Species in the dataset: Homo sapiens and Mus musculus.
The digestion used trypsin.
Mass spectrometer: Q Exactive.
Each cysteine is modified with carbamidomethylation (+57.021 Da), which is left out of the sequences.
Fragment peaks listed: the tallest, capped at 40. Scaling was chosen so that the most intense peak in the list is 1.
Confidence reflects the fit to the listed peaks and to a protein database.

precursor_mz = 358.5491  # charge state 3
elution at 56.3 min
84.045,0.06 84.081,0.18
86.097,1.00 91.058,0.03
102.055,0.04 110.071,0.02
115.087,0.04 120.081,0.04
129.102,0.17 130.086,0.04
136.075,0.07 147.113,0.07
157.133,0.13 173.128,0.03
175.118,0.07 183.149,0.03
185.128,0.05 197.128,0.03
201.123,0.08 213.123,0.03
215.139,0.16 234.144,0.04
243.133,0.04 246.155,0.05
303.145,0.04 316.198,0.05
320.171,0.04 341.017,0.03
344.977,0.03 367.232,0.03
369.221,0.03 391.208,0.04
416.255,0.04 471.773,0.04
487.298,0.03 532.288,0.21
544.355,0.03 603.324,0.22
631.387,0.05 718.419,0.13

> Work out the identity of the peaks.
  175.12 y1 +R
  246.16 y2 +A
  544.36 y5 +GKL
  631.39 y6 +S
  316.20 y6++
  718.42 y7 +S
  416.26 y8++ +I
  243.13 b2 +LE
  471.77 y9-H2O++
  215.14 a2
  157.13 int. LA-CO
  173.13 int. IS-CO
  185.13 int. LA
  201.12 int. IS
  84.05 Imm-E-H2O
  84.08 Imm-K-NH3
  86.10 Imm-L/I
  102.06 Imm-E

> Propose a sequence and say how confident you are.
LEISSGKLAR
Certainty: 0.98

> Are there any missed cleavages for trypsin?
Missed cleavage count: 1; located after K7.

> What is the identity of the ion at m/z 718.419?
The peak at m/z 718.419 is the ion y7, which here means the last 7 residues (SSGKLAR), charge 1+.

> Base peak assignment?
The peak at m/z 86.097 belongs to Imm-L/I, i.e. the immonium ion of leucine or isoleucine.